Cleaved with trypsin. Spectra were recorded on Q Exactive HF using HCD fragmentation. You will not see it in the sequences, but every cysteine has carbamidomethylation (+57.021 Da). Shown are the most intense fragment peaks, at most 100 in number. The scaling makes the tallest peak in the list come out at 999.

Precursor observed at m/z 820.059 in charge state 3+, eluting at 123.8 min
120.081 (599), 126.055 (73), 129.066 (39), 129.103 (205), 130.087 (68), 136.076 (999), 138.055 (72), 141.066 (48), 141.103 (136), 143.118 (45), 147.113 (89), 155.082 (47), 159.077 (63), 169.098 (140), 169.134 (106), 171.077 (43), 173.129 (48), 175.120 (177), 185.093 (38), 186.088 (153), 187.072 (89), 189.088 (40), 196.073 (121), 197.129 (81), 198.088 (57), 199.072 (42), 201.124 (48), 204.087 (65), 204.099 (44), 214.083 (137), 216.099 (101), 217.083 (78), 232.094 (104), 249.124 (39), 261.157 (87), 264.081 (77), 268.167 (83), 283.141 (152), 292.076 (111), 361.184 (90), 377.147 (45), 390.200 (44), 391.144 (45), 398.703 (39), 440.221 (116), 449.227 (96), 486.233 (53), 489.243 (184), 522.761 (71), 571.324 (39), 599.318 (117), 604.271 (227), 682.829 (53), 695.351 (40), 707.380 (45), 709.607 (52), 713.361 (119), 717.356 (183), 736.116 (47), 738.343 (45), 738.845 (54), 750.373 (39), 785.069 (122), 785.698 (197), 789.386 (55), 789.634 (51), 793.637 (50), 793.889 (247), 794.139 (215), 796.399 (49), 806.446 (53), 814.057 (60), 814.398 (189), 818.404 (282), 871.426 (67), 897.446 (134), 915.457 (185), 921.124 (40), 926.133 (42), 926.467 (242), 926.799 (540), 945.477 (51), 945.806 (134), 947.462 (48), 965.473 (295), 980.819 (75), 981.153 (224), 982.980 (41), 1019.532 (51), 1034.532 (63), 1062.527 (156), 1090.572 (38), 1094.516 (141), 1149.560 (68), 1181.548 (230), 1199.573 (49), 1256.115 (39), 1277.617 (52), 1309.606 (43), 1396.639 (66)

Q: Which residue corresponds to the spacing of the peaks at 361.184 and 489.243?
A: Observed 128.059, residue mass 128.059, matched to glutamine (Q).

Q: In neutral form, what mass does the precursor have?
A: Multiplying (m/z − 1.00728) by 3 gives a neutral mass of 2457.155 Da.

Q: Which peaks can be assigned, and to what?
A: 175.120: y1, 361.184: y3, 489.243: y4, 604.271: y5, 717.356: y6, 818.404: y7, 965.473: y8, 1094.516: y9, 1181.548: y10, 1309.606: y11, 1396.639: y12, 486.233: b4, 599.318: b5, 713.361: b6, 915.457: b8, 1062.527: b9, 1149.560: b10, 1277.617: b11, 682.829: b12++, 947.462: y8-H2O, 695.351: b6-H2O, 796.399: b7-H2O, 398.703: b7-H2O++, 897.446: b8-H2O, 449.227: b8-H2O++, 522.761: b9-H2O++, 738.343: b13-H2O++, 571.324: a5, 1034.532: a9, 814.057: parent-H2O+++, 120.081: immonium F, 738.845: b13-H2O++ iso1

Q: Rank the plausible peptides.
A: REEALNTTFSQSEFTLDQGER [99%]

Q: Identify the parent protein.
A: Microtubule-actin cross-linking factor 1 (A0A8R2R6I4), residues 821 to 841 (not unique: other genes encoding it, 25).

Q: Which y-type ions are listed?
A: y1, y3, y4, y5, y6, y7, y8, y9, y10, y11 and y12.